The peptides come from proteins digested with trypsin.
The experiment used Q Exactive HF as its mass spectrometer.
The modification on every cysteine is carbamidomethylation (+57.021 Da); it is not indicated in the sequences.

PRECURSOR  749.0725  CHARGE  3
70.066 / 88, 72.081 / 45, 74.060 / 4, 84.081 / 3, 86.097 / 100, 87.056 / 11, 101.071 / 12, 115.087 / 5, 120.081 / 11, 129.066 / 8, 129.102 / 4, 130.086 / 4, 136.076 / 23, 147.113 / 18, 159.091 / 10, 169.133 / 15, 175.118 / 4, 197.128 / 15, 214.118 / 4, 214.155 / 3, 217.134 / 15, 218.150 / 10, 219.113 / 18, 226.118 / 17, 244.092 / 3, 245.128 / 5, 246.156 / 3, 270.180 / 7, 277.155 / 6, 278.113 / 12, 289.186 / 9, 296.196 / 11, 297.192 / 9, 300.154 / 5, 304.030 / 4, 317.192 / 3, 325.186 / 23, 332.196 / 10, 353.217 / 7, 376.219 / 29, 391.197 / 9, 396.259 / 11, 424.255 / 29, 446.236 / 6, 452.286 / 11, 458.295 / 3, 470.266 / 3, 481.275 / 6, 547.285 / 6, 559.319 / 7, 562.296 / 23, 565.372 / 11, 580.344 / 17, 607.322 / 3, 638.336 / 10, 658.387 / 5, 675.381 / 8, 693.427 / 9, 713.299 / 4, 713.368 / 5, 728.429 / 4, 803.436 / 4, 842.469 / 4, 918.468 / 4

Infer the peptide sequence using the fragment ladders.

Since the precursor at m/z 749.0725 has charge 3+, its neutral mass is 2244.196 Da.

With water plus a proton (19.018) as the starting point, the y ladder from the C-terminus reads:
y1 147.113: +128.095 = K
y2 218.150: +71.037 = A
y3 289.186: +71.036 = A
y4 376.219: +87.033 = S
y5 562.296: +186.077 = W
y6 675.381: +113.085 = L/I
y7 803.436: +128.055 = Q
y8 918.468: +115.032 = D
From the last y ion to the intact peptide (MH+): 1326.73 = a stretch of undetermined residues

Reading from the N-terminal end, the b series starts at a proton (1.007):
b 129.066: +128.059 = a gap that could be Q, or A + G
b 226.118: +97.052 = P
b 325.186: +99.068 = V
b 424.255: +99.069 = V
b 481.275: +57.020 = G
b 580.344: +99.069 = V
b 693.427: +113.083 = L/I

Joining the ladders at b 693.427 and y 918.468: 634.32 = a stretch of undetermined residues

Sequence with mass gaps: [gap 128.059]PVVGVL[gap 634.32]DQLWSAAK. L is written for L/I.

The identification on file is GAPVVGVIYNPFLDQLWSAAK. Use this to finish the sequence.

GA accounts for the 128.059 gap (calc. 128.059).
YNPFL accounts for the 634.32 gap (calc. 634.311).
Peptide mass: 2244.194 Da (calculated).

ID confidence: 99%
Annotation:
70.07,imm. P
72.08,imm. V
74.06,y1^2
84.08,imm. K-NH3
86.10,imm. L/I
87.06,imm. N
101.07,a2
120.08,imm. F
129.07,b2
129.10,y1-H2O
130.09,y1-NH3
136.08,imm. Y
147.11,y1
159.09,imm. W
169.13,internal-PV-CO
197.13,internal-PV
217.13,internal-PF-CO
218.15,y2
226.12,b3
244.09,internal-DQ
245.13,internal-PF
270.18,internal-GVI
277.16,internal-IY
278.11,internal-YN
289.19,y3
296.20,internal-PVV
297.19,a4
325.19,b4
353.22,internal-PVVG
376.22,y4
391.20,internal-IYN
396.26,a5
424.26,b5
452.29,internal-PVVGV
481.28,b6
562.30,y5
565.37,internal-PVVGVI
580.34,b7
638.34,y11^2
675.38,y6
693.43,b8
803.44,y7
918.47,y8